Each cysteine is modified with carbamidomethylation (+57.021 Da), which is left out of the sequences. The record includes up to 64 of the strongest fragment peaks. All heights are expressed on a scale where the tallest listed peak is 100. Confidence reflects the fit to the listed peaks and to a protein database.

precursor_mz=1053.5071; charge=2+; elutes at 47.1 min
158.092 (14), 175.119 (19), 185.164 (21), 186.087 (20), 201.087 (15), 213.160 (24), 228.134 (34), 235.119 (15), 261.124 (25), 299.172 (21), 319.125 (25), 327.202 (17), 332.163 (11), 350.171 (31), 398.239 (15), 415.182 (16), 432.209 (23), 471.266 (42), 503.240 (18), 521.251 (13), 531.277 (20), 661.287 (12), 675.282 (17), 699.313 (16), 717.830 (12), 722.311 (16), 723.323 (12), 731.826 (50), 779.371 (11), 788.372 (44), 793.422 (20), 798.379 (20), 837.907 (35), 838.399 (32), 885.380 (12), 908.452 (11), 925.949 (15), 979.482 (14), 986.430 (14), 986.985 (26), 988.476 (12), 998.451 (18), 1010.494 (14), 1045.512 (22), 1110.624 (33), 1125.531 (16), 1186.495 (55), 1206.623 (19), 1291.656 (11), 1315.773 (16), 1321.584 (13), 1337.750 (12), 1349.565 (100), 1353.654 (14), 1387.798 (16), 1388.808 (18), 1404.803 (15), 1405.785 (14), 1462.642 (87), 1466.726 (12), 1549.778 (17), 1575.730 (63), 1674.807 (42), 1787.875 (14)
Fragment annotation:
- NA-28 internal, 158.09
- IV-28 internal, 185.16
- NA internal, 186.09
- b2, 201.09
- IV internal, 213.16
- LN internal, 228.13
- PH internal, 235.12
- LNA internal, 299.17
- y3, 319.13
- VLN internal, 327.20
- VLNA internal, 398.24
- y4-17, 415.18
- y4, 432.21
- y5, 531.28
- b12^2, 675.28
- b6, 699.31
- b13^2, 731.83
- b14-18^2, 779.37
- b14^2, 788.37
- b7, 798.38
- b15^2, 837.91
- b18^2, 986.99
- b11, 1186.50
- b12, 1349.57
- b13, 1462.64
- b14, 1575.73
- b15, 1674.81
- b16, 1787.88
Peptide candidates:
* AEYTPHVDTGDYIIVLNAD - very high, 99%
Molecular formula: C94H140N22O33 | Monoisotopic mass: 2104.9953 Da | Intensity explained: 58% | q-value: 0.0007 | Termini: one end was not made by the enzyme

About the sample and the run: Protein cleavage by trypsin. The data were collected using HCD fragmentation.